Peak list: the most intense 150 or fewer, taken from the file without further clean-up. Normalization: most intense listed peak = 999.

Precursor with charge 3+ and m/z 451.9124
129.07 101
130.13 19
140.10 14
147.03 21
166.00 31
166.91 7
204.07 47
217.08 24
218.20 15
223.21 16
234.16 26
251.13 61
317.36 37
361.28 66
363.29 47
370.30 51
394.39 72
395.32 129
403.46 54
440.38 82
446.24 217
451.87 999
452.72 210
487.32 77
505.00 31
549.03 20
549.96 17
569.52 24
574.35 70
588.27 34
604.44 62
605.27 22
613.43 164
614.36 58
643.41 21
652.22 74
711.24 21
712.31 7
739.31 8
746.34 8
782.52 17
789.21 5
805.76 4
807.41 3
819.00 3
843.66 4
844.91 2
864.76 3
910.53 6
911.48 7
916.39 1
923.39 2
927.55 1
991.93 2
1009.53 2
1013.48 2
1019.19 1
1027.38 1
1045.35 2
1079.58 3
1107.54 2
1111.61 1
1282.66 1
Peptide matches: {"KSEVQAHSPSRK": 0.99}
Mods: none; Theoretical neutral mass: 1352.7161 Da; Precursor mass error: -0.5 ppm; Bond coverage: 8 of 11; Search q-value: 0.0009; Protein: Microtubule-associated protein 2 (Map2, P20357); Neutral mass: 1352.715 Da; Residues whose order the peaks leave open: S2-E3, P9-R11
Annotated peaks: {"129.07": "y1-H2O", "147.03": "y1", "317.36": "a3", "446.24": "precursor-H2O+++", "487.32": "y4", "574.35": "y5", "613.43": "y11++", "643.41": "b6", "711.24": "y6", "712.31": "y6 isotope", "782.52": "y7", "910.53": "y8", "1009.53": "y9"}

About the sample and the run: The biological source of the sample is Mus musculus. The peptides result from digestion with trypsin. Measured on Orbitrap Fusion Lumos (HCD). Fragment masses are of low resolution, good to about 0.5 m/z.